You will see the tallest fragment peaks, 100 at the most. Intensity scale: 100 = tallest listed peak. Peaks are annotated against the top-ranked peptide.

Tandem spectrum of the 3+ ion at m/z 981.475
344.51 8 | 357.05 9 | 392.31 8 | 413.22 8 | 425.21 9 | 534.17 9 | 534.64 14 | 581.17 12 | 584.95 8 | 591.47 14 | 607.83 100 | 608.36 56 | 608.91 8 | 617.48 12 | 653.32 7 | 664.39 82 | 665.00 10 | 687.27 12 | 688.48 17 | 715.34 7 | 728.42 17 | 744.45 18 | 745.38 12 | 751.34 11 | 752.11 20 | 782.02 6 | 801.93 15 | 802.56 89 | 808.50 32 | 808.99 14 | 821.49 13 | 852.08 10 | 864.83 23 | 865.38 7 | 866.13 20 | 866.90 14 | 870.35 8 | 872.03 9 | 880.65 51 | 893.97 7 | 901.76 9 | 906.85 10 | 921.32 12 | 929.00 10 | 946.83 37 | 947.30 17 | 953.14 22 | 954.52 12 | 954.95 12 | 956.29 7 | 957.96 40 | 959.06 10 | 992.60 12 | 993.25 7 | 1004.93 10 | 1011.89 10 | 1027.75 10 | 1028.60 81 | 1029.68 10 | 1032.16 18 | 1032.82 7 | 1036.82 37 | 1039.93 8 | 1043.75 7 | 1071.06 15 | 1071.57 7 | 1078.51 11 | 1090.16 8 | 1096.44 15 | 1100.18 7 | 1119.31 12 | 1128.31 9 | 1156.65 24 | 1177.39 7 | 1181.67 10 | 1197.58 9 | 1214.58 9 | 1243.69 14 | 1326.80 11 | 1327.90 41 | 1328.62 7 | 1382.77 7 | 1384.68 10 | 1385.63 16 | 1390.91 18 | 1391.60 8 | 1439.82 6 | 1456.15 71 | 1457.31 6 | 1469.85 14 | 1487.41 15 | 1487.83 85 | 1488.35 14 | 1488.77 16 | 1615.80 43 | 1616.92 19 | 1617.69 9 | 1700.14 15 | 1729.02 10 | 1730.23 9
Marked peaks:
m/z 534.64: y4
m/z 591.47: y5 +G
m/z 751.34: y6 +C[Carbamidomethyl]
m/z 880.65: y7 +E
m/z 1156.65: y9 +YL
m/z 1243.69: y10 +S
m/z 1390.91: y11 +F
m/z 1487.83: y12 +P
m/z 744.45: y12(2+)
m/z 1615.80: y13 +Q
m/z 808.50: y13(2+)
m/z 1729.02: y14 +I
m/z 865.38: y14(2+)
m/z 957.96: y15(2+) +W
m/z 1071.06: y17(2+) +PE
m/z 1128.31: y18(2+) +N
m/z 392.31: b1 +[TMTpro]-S
m/z 617.48: b4 +GPA
m/z 688.48: b5 +A
m/z 802.56: b6 +N
m/z 1028.60: b8 +PE
m/z 1214.58: b9 +W
m/z 1327.90: b10 +I
m/z 728.42: b11(2+) +Q
m/z 1700.14: b13 +PF
m/z 893.97: b14(2+) +S
m/z 1032.16: b16(2+) +YL
m/z 1384.68: b22(2+)
m/z 1029.68: b8 isotope
m/z 1616.92: y13 isotope
What it could be:
- [TMTpro]-SGPAANPEWIQPFSYLEC[Carbamidomethyl]GDLMR (0.99)
Modifications: a TMTpro tag on the N-terminus and carbamidomethylation on C18
Formula: C125[13C]7H197N31[15N]2O39S2
Monoisotopic mass: 2941.4063 Da
Explained intensity: 41%
Bonds covered: 16 of 22
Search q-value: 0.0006
Protein: L-fucose kinase (Fcsk, Q7TMC8)

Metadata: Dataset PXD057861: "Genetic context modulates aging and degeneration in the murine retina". The sample is from Mus musculus. The digestion used trypsin. The instrument in this experiment was Orbitrap Eclipse; ions were fragmented by CID. The fragment scans are low resolution (about ±0.5 m/z).